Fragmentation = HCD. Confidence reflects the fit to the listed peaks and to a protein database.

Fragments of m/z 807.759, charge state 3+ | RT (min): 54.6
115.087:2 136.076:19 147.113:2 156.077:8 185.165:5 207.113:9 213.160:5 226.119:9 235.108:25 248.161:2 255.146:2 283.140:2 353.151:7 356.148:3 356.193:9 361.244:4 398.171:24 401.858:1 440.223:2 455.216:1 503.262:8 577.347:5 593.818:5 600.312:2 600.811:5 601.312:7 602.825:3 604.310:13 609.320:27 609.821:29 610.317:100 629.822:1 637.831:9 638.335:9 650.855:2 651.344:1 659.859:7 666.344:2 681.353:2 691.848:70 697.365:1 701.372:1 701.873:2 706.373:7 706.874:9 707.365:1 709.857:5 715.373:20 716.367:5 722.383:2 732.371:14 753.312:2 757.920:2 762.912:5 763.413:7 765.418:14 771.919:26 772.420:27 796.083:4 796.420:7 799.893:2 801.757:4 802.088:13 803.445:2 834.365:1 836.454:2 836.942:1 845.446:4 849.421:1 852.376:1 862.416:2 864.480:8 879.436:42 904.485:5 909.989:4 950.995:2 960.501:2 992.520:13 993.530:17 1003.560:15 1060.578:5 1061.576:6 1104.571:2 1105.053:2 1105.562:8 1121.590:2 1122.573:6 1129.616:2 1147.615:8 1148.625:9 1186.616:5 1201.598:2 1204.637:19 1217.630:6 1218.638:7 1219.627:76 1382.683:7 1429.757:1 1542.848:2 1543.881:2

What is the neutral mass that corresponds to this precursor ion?
Neutral mass: 2420.255 Da; formula: (m/z − 1.00728) × 3.

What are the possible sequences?
* VIVQHPETVGSGPQLFQTFTVH | 0.99

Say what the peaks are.
156.077 y1 +H | 255.146 y2 +V | 356.193 y3 +T | 503.262 y4 +F | 604.310 y5 +T | 732.371 y6 +Q | 879.436 y7 +F | 440.223 y7^2 | 992.520 y8 +L | 1217.630 y10 +PQ | 609.320 y10^2 | 637.831 y11^2 +G | 681.353 y12^2 +S | 709.857 y13^2 +G | 1105.053 y20^2 | 213.160 b2 +VI | 577.347 b5 +VQH | 803.445 b7 +PE | 904.485 b8 +T | 1003.560 b9 +V | 1060.578 b10 +G | 1147.615 b11 +S | 1204.637 b12 +G | 602.825 b12^2 | 651.344 b13^2 +P | 1429.757 b14 +Q | 715.373 b14^2 | 1542.848 b15 +L | 771.919 b15^2 | 845.446 b16^2 +F | 862.416 y7-17 | 600.312 y10-18^2 | 600.811 y10-17^2 | 1129.616 b11-18 | 1186.616 b12-18 | 593.818 b12-18^2 | 706.373 b14-18^2 | 762.912 b15-18^2 | 763.413 b15-17^2 | 836.454 b16-18^2 | 836.942 b16-17^2 | 950.995 b18-18^2 | 185.165 a2 | 801.757 precursor-18^3 | 802.088 precursor-17^3 | 283.140 internal-GPQ | 609.821 y10^2 isotope | 638.335 y11^2 isotope | 706.874 b14-18^2 isotope | 772.420 b15^2 isotope | 1061.576 b10 isotope | 1148.625 b11 isotope | 1218.638 y10 isotope

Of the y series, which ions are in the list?
y1, y2, y3, y4, y5, y6, y7, y8, y10, y11, y12, y13 and y20.

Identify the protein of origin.
BTB/POZ domain-containing protein KCTD3 (KCTD3, Q9Y597), residues 399 to 420 (not unique: other genes encoding it, 1).